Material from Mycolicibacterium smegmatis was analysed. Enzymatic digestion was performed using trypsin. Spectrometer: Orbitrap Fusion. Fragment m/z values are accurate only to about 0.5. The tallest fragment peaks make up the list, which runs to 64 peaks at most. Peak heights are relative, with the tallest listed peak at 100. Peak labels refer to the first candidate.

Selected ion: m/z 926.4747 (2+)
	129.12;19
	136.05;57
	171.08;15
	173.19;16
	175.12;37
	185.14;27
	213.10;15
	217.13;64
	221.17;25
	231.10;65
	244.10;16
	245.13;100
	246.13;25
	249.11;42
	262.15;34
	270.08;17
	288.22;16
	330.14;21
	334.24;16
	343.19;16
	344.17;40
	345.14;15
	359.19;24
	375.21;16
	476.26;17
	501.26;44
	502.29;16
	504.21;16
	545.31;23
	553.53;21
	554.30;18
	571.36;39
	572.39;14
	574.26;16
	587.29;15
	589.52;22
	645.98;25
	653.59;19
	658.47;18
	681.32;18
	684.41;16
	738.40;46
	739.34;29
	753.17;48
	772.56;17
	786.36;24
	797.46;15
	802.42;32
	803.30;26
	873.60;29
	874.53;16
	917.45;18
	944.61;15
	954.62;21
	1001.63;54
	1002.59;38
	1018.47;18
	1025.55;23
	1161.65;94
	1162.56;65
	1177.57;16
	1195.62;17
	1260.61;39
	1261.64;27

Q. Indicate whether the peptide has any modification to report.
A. Yes. To be listed: carbamidomethylation on C7.

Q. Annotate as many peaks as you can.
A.
  175.12 y1
  221.17 a2
  231.10 b2-H2O
  249.11 b2
  270.08 y2-H2O
  288.22 y2
  330.14 b3-H2O
  359.19 y3
  501.26 y10++
  545.31 y5
  574.26 b5-H2O
  658.47 y6
  753.17 y14++
  772.56 y7
  802.42 y15++
  873.60 y8
  874.53 y8 isotope
  917.45 p-H2O++
  944.61 y9
  1001.63 y10
  1002.59 y10 isotope
  1161.65 y11
  1162.56 y11 isotope
  1177.57 b11-NH3
  1260.61 y12
  1261.64 y12 isotope

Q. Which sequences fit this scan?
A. {"FTVPFVC[Carbamidomethyl]GATNLGEALR": "99%"}

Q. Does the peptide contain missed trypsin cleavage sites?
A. Missed cleavages: none.

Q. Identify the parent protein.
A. Pyridoxal 5'-phosphate synthase subunit PdxS (pdxS, A0QWG8), residues 130 to 146.